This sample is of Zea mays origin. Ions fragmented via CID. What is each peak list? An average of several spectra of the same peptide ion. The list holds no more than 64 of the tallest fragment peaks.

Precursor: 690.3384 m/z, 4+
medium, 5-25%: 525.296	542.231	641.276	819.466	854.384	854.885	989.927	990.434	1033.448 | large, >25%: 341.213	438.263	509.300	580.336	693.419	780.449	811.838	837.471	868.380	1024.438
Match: PADIKPSTSHNDEDDLWGSIAAPPPK, 0.90
Molecular formula: C121H184N32O42; Bonds covered: 10 of 25; Order not fixed by the main ion series: P1-K5, P6-D15, P24-K26
Ions assigned: 341.213 y(3), 438.263 y(4), 509.300 y(5), 580.336 y(6), 693.419 y(7), 780.449 y(8), 837.471 y(9), 525.296 b(5), 811.838 b(15)(2+), 868.380 b(16)(2+), 641.276 b(17)(3+), 989.927 b(18)(2+), 1033.448 b(19)(2+), 819.466 y(9)-H2O, 854.384 y(16)-NH3(2+), 1024.438 b(19)-H2O(2+), 854.885 y(16)-NH3(2+)+i, 990.434 b(18)(2+)+i